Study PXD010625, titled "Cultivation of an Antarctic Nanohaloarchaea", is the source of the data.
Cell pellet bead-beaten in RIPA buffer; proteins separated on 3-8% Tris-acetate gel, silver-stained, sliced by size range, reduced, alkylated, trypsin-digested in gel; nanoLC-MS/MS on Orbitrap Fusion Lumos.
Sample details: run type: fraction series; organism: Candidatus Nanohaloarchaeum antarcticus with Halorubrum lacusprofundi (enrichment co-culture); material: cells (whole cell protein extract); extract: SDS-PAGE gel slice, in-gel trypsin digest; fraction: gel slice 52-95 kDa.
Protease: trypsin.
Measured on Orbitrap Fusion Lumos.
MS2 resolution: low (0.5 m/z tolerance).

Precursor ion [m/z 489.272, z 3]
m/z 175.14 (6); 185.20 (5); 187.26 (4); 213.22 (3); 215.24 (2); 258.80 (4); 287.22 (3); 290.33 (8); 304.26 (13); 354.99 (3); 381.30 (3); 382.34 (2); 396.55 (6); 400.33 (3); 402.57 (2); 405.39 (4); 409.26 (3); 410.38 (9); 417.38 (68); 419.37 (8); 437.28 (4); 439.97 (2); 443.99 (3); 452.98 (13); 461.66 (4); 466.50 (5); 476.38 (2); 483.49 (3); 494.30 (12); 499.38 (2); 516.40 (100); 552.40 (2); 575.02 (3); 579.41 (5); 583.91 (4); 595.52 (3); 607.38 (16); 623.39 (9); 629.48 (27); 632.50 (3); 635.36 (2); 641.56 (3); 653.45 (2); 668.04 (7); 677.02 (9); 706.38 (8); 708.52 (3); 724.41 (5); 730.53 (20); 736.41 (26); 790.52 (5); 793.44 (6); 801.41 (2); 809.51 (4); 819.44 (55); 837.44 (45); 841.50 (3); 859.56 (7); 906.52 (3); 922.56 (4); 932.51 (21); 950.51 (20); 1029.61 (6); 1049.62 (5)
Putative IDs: unknown
Measured neutral mass: 1464.794 Da